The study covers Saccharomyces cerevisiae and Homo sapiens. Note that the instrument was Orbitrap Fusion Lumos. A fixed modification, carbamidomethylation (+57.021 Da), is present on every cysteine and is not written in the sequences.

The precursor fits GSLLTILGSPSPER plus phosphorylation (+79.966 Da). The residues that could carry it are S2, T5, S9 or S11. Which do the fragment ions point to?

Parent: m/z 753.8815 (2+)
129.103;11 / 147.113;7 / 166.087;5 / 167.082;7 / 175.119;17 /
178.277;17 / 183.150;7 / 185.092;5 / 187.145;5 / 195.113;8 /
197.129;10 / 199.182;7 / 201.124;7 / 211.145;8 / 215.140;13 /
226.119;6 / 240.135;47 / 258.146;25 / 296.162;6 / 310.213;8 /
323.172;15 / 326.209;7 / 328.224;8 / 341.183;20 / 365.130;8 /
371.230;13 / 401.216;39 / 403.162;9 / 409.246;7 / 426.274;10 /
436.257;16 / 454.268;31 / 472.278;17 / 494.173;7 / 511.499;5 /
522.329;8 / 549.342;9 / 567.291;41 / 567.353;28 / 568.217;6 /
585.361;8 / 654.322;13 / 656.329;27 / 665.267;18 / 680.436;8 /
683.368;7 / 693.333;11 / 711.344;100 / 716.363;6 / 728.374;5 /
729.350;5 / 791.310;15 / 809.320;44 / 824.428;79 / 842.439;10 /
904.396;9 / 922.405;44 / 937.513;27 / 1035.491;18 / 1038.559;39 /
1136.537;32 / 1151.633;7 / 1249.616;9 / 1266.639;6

Checked against y(4) at 568.217 and y(5) at 665.267: S11 fits, no fit for S9. S11 accounts for y(7) at 809.320, y(8) at 922.405 and y(9) at 1035.491, which T5 cannot do. Agreement with y(7) at 809.320, y(8) at 922.405 and y(10) at 1136.537 is found for S11 but not for S2. Result: site S11, GSLLTILGSPS[+79.9663]PER.

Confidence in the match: confident
Explained peaks: internal SP-H2O at 167.082, y(1) at 175.119, internal SP at 185.092, internal LT-CO at 187.145, internal LT-H2O at 197.129, internal SL at 201.124, internal LT at 215.140, b(3)-H2O at 240.135, b(3) at 258.146, internal LLT-H2O at 310.213, internal LLT at 328.224, b(4) at 371.230, y(3) at 401.216, b(5)-H2O at 454.268, b(5) at 472.278, y(5)-H3PO4 at 567.291, b(6)-H2O at 567.353, y(4) at 568.217, b(6) at 585.361, y(6)-H3PO4 at 654.322, y(5) at 665.267, b(7)-H2O at 680.436, y(7)-H3PO4 at 711.344, y(13)-H2O 2+ at 716.363, y(7)-H2O at 791.310, y(7) at 809.320, y(8)-H3PO4 at 824.428, y(8)-H2O at 904.396, y(8) at 922.405, y(9)-H3PO4 at 937.513, y(9) at 1035.491, y(10)-H3PO4 at 1038.559, y(10) at 1136.537, y(11) at 1249.616